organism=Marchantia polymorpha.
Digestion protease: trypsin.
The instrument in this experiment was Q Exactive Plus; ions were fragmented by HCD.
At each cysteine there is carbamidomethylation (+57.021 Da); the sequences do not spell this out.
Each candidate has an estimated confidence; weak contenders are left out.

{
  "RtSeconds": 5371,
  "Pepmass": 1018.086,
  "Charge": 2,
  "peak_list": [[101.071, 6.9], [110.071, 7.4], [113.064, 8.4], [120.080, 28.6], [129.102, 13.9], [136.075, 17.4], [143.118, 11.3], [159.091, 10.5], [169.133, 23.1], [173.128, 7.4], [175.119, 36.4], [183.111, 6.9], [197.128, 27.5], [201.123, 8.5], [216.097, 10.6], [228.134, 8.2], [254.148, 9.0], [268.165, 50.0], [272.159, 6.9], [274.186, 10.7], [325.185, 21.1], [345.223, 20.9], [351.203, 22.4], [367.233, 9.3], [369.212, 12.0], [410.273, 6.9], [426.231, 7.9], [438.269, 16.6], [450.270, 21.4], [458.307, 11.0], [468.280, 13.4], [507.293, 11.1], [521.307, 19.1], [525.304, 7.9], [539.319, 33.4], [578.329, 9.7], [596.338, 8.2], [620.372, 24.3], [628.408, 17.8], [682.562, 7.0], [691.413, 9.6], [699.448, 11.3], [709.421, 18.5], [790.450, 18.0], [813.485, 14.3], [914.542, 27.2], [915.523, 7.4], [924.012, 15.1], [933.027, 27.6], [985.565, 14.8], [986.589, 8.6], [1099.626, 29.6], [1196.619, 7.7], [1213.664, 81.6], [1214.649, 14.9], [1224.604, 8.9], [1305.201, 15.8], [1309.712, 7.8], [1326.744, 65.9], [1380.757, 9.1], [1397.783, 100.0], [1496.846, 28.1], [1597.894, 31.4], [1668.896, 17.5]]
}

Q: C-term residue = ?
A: Residue: arginine (R).

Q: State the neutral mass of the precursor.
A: 2034.157 Da, where the mass equals 2 times (m/z − 1.00728).

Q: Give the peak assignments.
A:
175.119  y1 +R
274.186  y2 +V
345.223  y3 +A
458.307  y4 +L
628.408  y6 +GL
699.448  y7 +A
813.485  y8 +N
914.542  y9 +T
985.565  y10 +A
1099.626  y11 +N
1213.664  y12 +N
1326.744  y13 +I
1397.783  y14 +A
1496.846  y15 +V
1597.894  y16 +T
933.027  y19^2+ +PVA
268.165  b3 +GIP
367.233  b4 +V
438.269  b5 +A
539.319  b6 +T
709.421  b8 +VA
1196.619  y12-NH3
1309.712  y13-NH3
1380.757  y14-NH3
790.450  y16-H2O^2+
924.012  y19-H2O^2+
521.307  b6-H2O
620.372  b7-H2O
691.413  b8-H2O
143.118  a2
410.273  a5
169.133  int PV-CO
173.128  int TV-CO
183.111  int TV-H2O
197.128  int PV
201.123  int TV
216.097  int TN
228.134  int IN
254.148  int VAT-H2O
272.159  int VAT
369.212  int PVAT
468.280  int PVATV

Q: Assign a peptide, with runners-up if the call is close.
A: GIPVATVAINNATNAGLLAVR
Certainty: 0.99

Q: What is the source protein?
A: phosphoribosylaminoimidazole carboxylase (AXG93_2062s1180, A0A176VEU2), residues 618 to 638.

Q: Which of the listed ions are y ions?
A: y1, y2, y3, y4, y6, y7, y8, y9, y10, y11, y12, y13, y14, y15, y16 and y19.